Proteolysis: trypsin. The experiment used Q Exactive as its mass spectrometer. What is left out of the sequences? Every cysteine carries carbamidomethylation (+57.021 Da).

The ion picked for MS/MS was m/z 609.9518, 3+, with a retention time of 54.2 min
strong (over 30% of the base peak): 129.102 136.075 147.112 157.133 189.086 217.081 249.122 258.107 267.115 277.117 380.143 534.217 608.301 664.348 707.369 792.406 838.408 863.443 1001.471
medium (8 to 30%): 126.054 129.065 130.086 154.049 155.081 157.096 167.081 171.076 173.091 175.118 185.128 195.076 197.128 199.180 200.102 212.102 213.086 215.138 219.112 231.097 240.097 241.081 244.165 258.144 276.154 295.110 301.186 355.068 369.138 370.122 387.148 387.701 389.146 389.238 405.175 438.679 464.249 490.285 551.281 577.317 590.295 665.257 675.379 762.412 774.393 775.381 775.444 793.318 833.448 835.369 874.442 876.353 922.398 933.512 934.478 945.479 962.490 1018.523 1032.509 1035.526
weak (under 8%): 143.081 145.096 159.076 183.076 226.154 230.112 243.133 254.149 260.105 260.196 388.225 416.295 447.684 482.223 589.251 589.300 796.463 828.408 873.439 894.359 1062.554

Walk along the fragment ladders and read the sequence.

Precursor: m/z 609.9518; charge: 3+; neutral mass: 1826.834 Da.

The y series is read from the C-terminus and starts from water plus a proton (19.018):
y1 147.112: +128.094 = K
y2 276.154: +129.042 = E
y3 389.238: +113.084 = L/I
y4 490.285: +101.047 = T
y5 577.317: +87.032 = S
y6 664.348: +87.031 = S
y7 792.406: +128.058 = Q
y8 863.443: +71.037 = A
y9 934.478: +71.035 = A
y10 1035.526: +101.048 = T
End of the y ladder to MH+: 792.31 = an unassigned stretch

b series | from N-terminus | start H+ (1.007):
b2 277.117: +276.110 = possibly E + F
b3 405.175: +128.058 = Q
b4 534.217: +129.042 = E
b5 665.257: +131.040 = M
b6 793.318: +128.061 = Q
b7 894.359: +101.041 = T

Together the steps give <276.110>QEMQTAAQSSTLEK, with each open stretch written as its mass. L is written for L/I.

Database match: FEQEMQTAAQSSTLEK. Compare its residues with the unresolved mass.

FE weighs 276.111, for the gap of 276.110.
Total: 1826.836 Da calculated, 1826.834 Da from the precursor.

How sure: high, 99%
Assigned peaks:
- y6, 664.348
- y8, 863.443
- y1-H2O, 129.102
- b4, 534.217
- a2, 249.122
- y7, 792.406
- b2, 277.117
- y1, 147.112
- y7-NH3, 775.381
- b5, 665.257
- y5, 577.317
- y2-H2O, 258.144
- y9, 934.478
- y1-NH3, 130.086
- y2, 276.154
- y10, 1035.526
- b3, 405.175
- y3, 389.238
- b7-H2O, 876.353
- internal EQE-H2O, 369.138
- y4, 490.285
- b6, 793.318
- y7-H2O++, 387.701
- y7-H2O, 774.393
- internal QEM, 389.146
- internal EQE, 387.148
- b7, 894.359